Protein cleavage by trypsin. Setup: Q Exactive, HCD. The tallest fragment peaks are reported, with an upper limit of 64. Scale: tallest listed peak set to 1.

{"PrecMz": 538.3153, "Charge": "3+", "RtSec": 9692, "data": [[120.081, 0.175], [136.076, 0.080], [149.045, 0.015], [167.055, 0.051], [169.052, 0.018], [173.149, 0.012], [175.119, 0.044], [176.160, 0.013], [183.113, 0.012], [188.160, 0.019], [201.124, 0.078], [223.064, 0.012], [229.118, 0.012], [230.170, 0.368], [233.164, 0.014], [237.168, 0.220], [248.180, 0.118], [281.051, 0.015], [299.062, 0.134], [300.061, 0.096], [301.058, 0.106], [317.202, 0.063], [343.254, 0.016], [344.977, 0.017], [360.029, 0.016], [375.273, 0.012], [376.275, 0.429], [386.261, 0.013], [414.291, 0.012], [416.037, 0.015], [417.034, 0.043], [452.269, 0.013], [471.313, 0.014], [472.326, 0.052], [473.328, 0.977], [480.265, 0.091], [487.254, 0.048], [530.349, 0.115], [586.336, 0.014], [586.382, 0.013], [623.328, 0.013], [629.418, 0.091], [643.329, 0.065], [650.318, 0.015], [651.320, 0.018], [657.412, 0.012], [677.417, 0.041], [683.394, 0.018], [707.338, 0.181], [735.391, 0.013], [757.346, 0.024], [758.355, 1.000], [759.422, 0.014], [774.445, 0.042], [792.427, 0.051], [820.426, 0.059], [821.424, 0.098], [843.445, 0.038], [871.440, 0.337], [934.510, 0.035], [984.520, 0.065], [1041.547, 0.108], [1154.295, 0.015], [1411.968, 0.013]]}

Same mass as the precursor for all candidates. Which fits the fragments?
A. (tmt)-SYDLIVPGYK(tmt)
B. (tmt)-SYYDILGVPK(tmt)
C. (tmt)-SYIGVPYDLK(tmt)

It's B: (tmt)-SYYDILGVPK(tmt). Matched b and y ions: 3 for A, 11 for B and 3 for C.

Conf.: confident, 99%
Fragment annotation:
imm. Y: 136.076
internal DI-CO: 201.124
internal DI: 229.118
tag ion: 230.170
y2^2: 237.168
b1: 317.202
y1: 376.275
a2: 452.269
y2: 473.328
b2: 480.265
y4: 629.418
b3: 643.329
b4: 758.355
a5: 843.445
b5: 871.440
b6: 984.520
b7: 1041.547